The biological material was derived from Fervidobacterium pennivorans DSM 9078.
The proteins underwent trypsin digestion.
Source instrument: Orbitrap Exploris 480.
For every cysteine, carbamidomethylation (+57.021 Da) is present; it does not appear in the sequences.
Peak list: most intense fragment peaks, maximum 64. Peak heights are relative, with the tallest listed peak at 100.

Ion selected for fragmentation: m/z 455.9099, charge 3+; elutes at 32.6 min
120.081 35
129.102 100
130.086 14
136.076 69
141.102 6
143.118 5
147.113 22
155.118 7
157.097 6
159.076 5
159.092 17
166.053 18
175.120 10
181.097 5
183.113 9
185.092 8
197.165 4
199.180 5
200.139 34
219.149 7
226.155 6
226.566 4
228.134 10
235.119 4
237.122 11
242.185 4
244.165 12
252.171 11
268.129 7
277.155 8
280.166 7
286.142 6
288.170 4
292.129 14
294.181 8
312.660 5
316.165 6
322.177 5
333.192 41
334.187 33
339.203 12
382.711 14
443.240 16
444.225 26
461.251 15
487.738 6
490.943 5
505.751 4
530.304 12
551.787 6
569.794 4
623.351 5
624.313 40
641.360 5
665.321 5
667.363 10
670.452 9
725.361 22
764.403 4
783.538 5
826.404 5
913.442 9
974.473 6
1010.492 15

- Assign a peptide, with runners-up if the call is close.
  NLKPSTTYQWK
Confidence: 0.99

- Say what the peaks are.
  {"129.102": "y1-H2O", "130.086": "y1-NH3", "136.076": "immonium Y", "147.113": "y1", "157.097": "int. PS-CO", "159.092": "immonium W", "185.092": "int. PS", "200.139": "a2", "226.155": "int. KP", "228.134": "b2", "242.185": "int. LK", "268.129": "int. PST-H2O", "286.142": "int. PST", "292.129": "int. YQ", "312.660": "y4++", "316.165": "y2-NH3", "333.192": "y2", "339.203": "b3-NH3", "443.240": "y3-H2O", "444.225": "y3-NH3", "461.251": "y3", "505.751": "y8++", "569.794": "y9++", "623.351": "b6-H2O", "624.313": "y4", "641.360": "b6", "725.361": "y5", "826.404": "y6", "913.442": "y7", "1010.492": "y8"}

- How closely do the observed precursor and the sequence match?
  Computed m/z 455.9102, giving -0.7 ppm error.